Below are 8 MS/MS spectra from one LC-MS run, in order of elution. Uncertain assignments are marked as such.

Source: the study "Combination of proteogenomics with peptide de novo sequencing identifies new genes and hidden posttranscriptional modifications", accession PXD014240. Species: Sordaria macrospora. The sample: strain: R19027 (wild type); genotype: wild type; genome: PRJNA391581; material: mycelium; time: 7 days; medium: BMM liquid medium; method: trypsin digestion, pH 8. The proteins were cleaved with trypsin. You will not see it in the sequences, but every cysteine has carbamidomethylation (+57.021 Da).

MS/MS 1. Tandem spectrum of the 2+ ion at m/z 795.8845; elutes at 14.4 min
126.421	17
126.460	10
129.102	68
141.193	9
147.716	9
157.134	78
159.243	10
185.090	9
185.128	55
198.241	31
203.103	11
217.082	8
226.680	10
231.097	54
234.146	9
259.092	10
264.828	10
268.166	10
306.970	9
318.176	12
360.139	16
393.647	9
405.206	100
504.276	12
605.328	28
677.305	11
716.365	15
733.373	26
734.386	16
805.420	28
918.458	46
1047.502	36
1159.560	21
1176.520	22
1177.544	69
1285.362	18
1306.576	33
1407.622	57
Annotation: y3 +GNK at 318.176, y4 +S at 405.206, y5 +V at 504.276, y6 +T at 605.328, y7 +Q at 733.373, y9 +NA at 918.458, y10 +E at 1047.502, b2 +AI at 185.128, y1-18 at 129.102, y7-17 at 716.365, b3-18 at 268.166, a2 at 157.134, int(TE-28) at 203.103, int(TE) at 231.097, int(EE) at 259.092, int(TEE) at 360.139
Leading candidate: AITEEENAQTVSGNK
Reliability: 99%
Precursor error: +0.7 ppm
Species: Sordaria macrospora

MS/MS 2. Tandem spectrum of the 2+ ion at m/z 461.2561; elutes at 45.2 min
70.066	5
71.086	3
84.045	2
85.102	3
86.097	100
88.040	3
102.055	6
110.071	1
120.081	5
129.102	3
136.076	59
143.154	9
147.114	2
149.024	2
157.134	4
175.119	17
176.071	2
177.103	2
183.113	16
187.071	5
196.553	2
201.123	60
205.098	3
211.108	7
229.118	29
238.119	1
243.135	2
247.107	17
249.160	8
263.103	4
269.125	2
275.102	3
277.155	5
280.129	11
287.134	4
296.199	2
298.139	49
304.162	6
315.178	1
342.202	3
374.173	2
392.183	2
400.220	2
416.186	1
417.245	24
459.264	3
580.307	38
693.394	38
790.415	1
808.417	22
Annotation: y1 +R at 175.119, y2 +E at 304.162, y3 +I at 417.245, y4 +Y at 580.307, y5 +L at 693.394, y6 +D at 808.417, b2 +LD at 229.118, b3 +L at 342.202, y2-17 at 287.134, y3-17 at 400.220, y6-18 at 790.415, b2-18 at 211.108, a2 at 201.123, int(IE) at 243.135, int(LY-28) at 249.160, int(LY) at 277.155, int(DLY) at 392.183, imm E-18 at 84.045, imm L/I at 86.097, imm D at 88.040, imm E at 102.055, imm Y at 136.076
Leading candidate: LDLYIER
Reliability: 99%
Precursor error: +1.0 ppm
Species: Sordaria macrospora

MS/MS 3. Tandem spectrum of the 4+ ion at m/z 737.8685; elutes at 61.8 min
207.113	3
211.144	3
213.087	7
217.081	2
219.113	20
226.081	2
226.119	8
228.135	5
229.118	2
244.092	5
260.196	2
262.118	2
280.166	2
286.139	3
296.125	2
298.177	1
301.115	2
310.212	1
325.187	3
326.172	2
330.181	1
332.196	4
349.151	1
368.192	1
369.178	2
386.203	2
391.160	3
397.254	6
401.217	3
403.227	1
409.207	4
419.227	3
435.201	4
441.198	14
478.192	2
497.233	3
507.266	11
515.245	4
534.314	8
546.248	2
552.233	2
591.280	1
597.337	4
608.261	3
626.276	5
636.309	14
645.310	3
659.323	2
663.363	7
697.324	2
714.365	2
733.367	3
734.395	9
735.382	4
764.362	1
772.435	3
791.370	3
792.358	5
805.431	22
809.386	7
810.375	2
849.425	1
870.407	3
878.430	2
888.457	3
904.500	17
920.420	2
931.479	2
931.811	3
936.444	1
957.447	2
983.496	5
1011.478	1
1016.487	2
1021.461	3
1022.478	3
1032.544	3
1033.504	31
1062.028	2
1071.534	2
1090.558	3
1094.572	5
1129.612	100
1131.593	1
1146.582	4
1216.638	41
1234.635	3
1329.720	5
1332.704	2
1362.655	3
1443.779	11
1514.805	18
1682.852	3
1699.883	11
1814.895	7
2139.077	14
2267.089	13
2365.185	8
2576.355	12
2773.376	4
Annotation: y2 +IK at 260.196, y3 +H at 397.254, y4 +H at 534.314, y5 +E at 663.363, y6 +A at 734.395, y7 +A at 805.431, y8 +V at 904.500, y9 +Q at 1032.544, y10 +P at 1129.612, y11 +S at 1216.638, y12 +L at 1329.720, y13 +N at 1443.779, y14 +A at 1514.805, y16 +GQ at 1699.883, y17 +N[Deamidated] at 1814.895, b2 +AF at 219.113, b3 +L at 332.196, b4 +S at 419.227, b7 +FNE at 809.386, b9 +PD at 1021.461, y16-17 at 1682.852, y20-17^2 at 1062.028, y22-18 at 2365.185, b4-18 at 401.217, b7-18 at 791.370, b7-17 at 792.358, parent-18^4 at 733.367, int(PD) at 213.087, int(NE-18) at 226.081, int(PQ) at 226.119, int(NL) at 228.135, int(DL) at 229.118, int(NE) at 244.092, int(FN) at 262.118, int(LSP-18) at 280.166, int(LN[Deamidated]G) at 286.139, int(LSP) at 298.177, int(N[Deamidated]GQ) at 301.115, int(PQV) at 325.187, int(PDL) at 326.172, int(SFN) at 349.151, int(ANLS) at 386.203, int(FNE) at 391.160, int(PDLN[Deamidated]) at 441.198, int(SFNE) at 478.192, int(PDLN[Deamidated]GQ) at 626.276
Leading candidate: AFLSFNEPDLN[Deamidated]GQANLSPQVAAEHHIK
Reliability: 90%
Precursor error: -0.5 ppm
Species: Sordaria macrospora

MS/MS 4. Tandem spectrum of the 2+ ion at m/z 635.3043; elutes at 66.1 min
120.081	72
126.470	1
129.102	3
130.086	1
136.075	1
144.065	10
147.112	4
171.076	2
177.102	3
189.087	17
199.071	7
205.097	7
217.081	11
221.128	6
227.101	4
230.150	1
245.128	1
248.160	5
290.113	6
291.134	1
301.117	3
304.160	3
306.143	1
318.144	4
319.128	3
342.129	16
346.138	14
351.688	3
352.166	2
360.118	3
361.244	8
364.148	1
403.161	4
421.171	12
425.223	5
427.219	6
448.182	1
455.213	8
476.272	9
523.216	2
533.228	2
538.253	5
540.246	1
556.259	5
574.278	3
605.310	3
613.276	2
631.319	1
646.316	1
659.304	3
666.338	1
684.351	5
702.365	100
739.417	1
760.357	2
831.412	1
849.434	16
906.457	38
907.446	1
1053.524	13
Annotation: y1 +K at 147.112, y2 +T at 248.160, y3 +L at 361.244, y4 +D at 476.272, y5 +E at 605.310, y6 +P at 702.365, y6^2 at 351.688, y7 +F at 849.434, y7^2 at 425.223, y8 +G at 906.457, y9 +F at 1053.524, b2 +DT at 217.081, b3 +F at 364.148, b4 +G at 421.171, y1-18 at 129.102, y1-17 at 130.086, y2-18 at 230.150, y6-18 at 684.351, b2-18 at 199.071, b3-18 at 346.138, b4-18 at 403.161, a2 at 189.087, int(FG-28) at 177.102, int(FG) at 205.097, int(PE) at 227.101, int(FP) at 245.128, int(TFG) at 306.143, int(PED) at 342.129, int(FGF) at 352.166, int(PEDL) at 455.213, int(PEDLT) at 556.259, imm F at 120.081
Leading candidate: DTFGFPEDLTK
Reliability: 99%
Precursor error: +1.2 ppm
Species: Sordaria macrospora

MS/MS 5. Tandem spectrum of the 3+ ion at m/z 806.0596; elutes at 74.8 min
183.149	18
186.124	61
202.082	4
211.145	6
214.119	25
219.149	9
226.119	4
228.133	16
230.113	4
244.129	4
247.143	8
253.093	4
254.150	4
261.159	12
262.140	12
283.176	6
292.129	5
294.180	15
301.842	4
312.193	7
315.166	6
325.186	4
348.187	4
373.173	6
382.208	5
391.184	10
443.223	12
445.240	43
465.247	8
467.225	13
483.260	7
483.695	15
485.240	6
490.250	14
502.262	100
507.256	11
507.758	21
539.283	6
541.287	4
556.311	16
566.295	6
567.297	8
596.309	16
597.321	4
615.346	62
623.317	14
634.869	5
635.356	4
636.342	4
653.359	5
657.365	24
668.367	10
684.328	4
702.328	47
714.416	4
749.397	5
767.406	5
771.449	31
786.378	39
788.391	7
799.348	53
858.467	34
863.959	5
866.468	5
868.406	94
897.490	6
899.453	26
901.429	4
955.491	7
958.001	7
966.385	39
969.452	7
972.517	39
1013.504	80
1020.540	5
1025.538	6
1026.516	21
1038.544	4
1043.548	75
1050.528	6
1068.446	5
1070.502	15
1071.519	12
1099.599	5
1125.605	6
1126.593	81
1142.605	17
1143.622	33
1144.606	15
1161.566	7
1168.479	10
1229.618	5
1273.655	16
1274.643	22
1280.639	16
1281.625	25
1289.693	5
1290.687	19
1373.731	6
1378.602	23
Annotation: y2 +DK at 262.140, y3 +E at 391.184, y4 +V at 490.250, y6 +PD at 702.328, y8 +PS[Phospho] at 966.385, y8^2 at 483.695, y10 +TT at 1168.479, y12 +PL at 1378.602, b2 +NV at 214.119, b3 +T at 315.166, b5 +GA at 443.223, b6 +L at 556.311, b9 +GPG at 767.406, b10 +V at 866.468, b12 +AT at 1038.544, y2-18 at 244.129, y3-18 at 373.173, y6-18 at 684.328, y8-98 at 868.406, y9-98 at 969.452, y10-98 at 1070.502, y12-98 at 1280.639, b6-17 at 539.283, b7-17 at 596.309, b9-18 at 749.397, b12-18 at 1020.540, a2 at 186.124, int(GVA) at 228.133, int(TGA) at 230.113, int(PGV) at 254.150, int(TPL-18) at 294.180, int(TPL) at 312.193, int(LGPG) at 325.186
Leading candidate: NVTGALGPGVATPLTTPS[Phospho]PDVEDK
Reliability: 99%
Precursor error: -0.0 ppm
Species: Sordaria macrospora

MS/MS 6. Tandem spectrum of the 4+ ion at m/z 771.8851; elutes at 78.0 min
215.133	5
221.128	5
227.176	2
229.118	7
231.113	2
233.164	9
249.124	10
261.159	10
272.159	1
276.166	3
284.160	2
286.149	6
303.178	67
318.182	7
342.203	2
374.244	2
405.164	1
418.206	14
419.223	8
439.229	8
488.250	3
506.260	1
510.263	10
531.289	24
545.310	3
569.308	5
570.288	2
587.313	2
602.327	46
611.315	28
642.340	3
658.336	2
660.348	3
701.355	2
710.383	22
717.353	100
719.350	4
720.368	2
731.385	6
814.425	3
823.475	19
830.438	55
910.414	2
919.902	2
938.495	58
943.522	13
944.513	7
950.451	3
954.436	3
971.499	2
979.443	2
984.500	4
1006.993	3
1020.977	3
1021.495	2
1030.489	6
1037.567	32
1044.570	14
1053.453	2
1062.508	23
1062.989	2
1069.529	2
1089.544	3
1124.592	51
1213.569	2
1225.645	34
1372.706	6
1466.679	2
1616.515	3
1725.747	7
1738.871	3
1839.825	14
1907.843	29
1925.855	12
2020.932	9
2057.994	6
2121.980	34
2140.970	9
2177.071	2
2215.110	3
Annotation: y2 +QR at 303.178, y3 +D at 418.206, y4 +L at 531.289, y5 +A at 602.327, y6 +D at 717.353, y7 +L at 830.438, y8 +L at 943.522, y9 +T at 1044.570, b2 +FL at 261.159, b3 +L at 374.244, b5 +MH at 642.340, b9 at 984.500, b11 +DN at 1213.569, b17 at 1925.855, y2-17 at 286.149, b17-18 at 1907.843, b17-18^2 at 954.436, b18-18 at 2020.932, b19-18 at 2121.980, a2 at 233.164, int(LL) at 227.176, int(LD) at 229.118, int(LLD) at 342.203
Leading candidate: FLLMHGVADDNVHM[Oxidation]QNSLTLLDALDQR isolated at M+2
Reliability: 70%
Next best: FLLM[Oxidation]HGVADDNVHMQNSLTLLDALDQR isolated at M+2 25%
Same sequence; the site is what is uncertain.
Species: Sordaria macrospora

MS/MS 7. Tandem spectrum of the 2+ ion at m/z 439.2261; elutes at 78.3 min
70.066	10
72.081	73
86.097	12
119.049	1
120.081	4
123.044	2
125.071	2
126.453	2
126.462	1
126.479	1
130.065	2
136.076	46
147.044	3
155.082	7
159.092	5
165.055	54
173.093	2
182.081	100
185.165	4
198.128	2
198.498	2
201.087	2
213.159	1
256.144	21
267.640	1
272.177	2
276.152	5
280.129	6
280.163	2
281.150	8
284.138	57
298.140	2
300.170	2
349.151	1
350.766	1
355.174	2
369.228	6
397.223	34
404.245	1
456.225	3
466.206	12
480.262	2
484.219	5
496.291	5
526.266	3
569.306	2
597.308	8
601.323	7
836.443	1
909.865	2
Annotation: y1 +Y at 182.081, y2 +V at 281.150, b2 +EA at 201.087, b3 +P at 298.140, b4 +W at 484.219, b5 +L at 597.308, b3-18 at 280.129, b4-18 at 466.206, a2 at 173.093, a4 at 456.225, a5 at 569.306, int(LV-28) at 185.165, int(LV) at 213.159, int(PW-28) at 256.144, int(WL-28) at 272.177, int(PW) at 284.138, int(WL) at 300.170, int(APW) at 355.174, int(PWL) at 397.223, int(PWLV) at 496.291, imm P at 70.066, imm V at 72.081, imm L/I at 86.097, imm Y at 136.076, imm W at 159.092
Leading candidate: EAPWLVY
Reliability: 95%
Precursor error: -0.6 ppm
Species: Sordaria macrospora

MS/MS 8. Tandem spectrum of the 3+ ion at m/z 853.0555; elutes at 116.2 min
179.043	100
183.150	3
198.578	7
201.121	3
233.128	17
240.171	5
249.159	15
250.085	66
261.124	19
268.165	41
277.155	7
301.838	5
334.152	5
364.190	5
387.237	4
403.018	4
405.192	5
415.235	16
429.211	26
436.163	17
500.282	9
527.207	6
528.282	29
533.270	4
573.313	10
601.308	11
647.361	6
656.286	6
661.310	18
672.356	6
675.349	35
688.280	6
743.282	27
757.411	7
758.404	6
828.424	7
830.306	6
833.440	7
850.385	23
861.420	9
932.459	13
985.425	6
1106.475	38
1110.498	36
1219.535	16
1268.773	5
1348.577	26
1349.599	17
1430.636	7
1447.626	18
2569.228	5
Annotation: y2 +AC at 250.085, y3 +W at 436.163, y7 at 850.385, y9 +PY at 1110.498, b2 +YL at 277.155, b3 +S at 364.190, b6 +PAE at 661.310, b11 at 1106.475, b12 +I at 1219.535, b13 +E at 1348.577, b14 +V at 1447.626, a2 at 249.159, int(PAV) at 268.165, int(FWA) at 405.192, int(PAVF) at 415.235, int(PYPA) at 429.211, int(PAEGGD) at 527.207, int(PYPAV) at 528.282, int(PAVFW) at 601.308, int(PYPAVF) at 675.349
Leading candidate: YLSPAEGGDTDIEVPYPAVFWAC
Reliability: 90%
Precursor error: -2.8 ppm
Species: Sordaria macrospora